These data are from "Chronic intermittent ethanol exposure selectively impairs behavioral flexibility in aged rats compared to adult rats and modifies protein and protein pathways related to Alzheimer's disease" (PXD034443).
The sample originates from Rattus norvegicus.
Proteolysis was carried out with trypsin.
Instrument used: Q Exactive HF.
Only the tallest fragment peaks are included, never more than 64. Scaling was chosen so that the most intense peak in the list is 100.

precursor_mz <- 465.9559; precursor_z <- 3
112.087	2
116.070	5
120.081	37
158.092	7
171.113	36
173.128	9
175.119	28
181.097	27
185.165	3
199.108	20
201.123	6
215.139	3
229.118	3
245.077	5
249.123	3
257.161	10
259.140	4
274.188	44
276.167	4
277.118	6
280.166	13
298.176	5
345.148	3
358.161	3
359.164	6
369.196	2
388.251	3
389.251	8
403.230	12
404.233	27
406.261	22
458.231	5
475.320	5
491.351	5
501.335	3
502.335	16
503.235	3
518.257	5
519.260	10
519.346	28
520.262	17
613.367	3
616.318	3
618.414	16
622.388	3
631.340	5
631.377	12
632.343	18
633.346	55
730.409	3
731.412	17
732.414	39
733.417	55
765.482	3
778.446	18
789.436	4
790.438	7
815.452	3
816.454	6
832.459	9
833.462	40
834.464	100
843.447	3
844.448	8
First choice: [+304.2071]-TIVFELLTR (very high, 99%)
Calculated monoisotopic mass: 1394.8458 Da
Error: +0.1 ppm
Share of listed intensity explained: 24%
Bonds covered: 8 of 8
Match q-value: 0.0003
Protein's organism: Rattus norvegicus
Neutral mass: 1394.846 Da
Order taken from the database: none
Annotation:
112.087	immonium R-NH3
120.081	immonium F
158.092	y1-NH3
175.119	y1
259.140	y2-NH3
276.167	y2
389.251	y3
406.261	b1
491.351	a2
501.335	b2-H2O
502.335	y4
519.346	b2
613.367	y5-H2O
618.414	b3
631.377	y5
765.482	b4
778.446	y6